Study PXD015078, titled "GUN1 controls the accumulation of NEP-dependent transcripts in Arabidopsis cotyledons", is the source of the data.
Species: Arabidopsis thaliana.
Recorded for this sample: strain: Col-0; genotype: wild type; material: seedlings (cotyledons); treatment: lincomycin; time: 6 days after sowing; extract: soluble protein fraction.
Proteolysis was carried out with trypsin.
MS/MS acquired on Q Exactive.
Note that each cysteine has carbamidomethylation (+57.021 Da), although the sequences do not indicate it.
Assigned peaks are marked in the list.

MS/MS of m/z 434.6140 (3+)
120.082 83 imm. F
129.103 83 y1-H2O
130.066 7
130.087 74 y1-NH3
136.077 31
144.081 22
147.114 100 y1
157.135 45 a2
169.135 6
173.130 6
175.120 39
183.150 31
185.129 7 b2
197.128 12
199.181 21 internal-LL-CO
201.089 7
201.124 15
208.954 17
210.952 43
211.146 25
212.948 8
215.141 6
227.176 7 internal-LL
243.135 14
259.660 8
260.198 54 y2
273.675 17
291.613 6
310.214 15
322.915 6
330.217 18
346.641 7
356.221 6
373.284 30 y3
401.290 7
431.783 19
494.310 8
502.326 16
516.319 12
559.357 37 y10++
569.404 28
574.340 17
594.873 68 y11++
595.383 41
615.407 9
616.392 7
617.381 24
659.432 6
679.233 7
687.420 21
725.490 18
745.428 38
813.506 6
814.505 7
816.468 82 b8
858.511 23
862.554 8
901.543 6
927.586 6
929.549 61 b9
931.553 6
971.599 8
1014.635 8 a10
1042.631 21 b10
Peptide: IADFGLAKLLIK (prob. 99%)
Calculated mass: 1300.8119 Da
Cleavages seen: 6 of 11
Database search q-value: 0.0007
Residues whose order the peaks leave open: D3-K8